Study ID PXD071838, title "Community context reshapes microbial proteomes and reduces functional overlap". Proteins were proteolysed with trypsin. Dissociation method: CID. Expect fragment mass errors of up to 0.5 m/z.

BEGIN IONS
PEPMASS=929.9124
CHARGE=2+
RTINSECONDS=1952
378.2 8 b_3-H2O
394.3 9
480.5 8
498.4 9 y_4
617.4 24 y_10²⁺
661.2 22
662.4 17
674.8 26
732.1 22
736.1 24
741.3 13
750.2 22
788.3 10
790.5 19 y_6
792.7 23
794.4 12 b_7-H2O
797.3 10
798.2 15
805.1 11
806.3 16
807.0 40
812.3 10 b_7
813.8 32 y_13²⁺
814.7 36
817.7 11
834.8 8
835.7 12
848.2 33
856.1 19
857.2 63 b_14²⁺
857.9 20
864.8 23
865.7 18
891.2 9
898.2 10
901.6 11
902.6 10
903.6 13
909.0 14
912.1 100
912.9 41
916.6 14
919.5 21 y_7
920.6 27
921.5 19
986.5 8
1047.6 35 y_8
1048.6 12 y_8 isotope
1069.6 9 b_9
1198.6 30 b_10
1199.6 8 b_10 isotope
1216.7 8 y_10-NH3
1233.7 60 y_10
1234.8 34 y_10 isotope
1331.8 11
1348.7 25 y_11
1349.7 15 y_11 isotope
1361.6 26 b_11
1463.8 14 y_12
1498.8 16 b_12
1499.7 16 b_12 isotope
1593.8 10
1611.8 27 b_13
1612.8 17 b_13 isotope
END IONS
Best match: MTYDDGEKEEYHLTK
Confidence in the match: very strong
Alternatives: -
Modifications: none
Bonds covered: 12 of 14
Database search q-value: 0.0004
Source protein: DNA-directed RNA polymerase subunit beta (rpoB, A0A1M5ZRY5)
Protein positions: 722-736
Precursor neutral mass: 1857.810 Da
Order taken from the database: M1-T2, G6-E7